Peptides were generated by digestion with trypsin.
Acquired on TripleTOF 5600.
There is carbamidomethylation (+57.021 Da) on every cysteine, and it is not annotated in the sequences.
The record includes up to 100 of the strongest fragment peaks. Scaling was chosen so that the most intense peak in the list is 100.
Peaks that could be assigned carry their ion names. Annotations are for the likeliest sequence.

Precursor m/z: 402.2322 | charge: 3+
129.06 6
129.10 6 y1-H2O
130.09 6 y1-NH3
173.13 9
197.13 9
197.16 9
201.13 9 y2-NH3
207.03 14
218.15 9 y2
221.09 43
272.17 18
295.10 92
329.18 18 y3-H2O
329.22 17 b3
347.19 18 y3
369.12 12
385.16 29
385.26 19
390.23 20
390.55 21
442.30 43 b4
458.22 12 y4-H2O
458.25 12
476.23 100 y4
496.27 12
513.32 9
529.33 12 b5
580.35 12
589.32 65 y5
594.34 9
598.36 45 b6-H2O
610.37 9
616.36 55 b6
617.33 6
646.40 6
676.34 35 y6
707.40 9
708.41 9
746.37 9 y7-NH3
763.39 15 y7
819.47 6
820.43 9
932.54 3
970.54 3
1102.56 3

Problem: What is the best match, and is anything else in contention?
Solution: KSLLSSLEEAK
Confidence: 99%

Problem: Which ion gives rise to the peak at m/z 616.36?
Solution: You are looking at b6 at m/z 616.36, which corresponds to the first 6 residues (KSLLSS), charge 1+.

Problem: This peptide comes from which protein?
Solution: Clusterin (CLU, Q29549), residues 68 to 78 (other genes whose proteins hold it: 8).

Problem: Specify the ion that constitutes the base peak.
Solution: Ion: y4. m/z: 476.23. Corresponds to the last 4 residues (EEAK), charge 1+.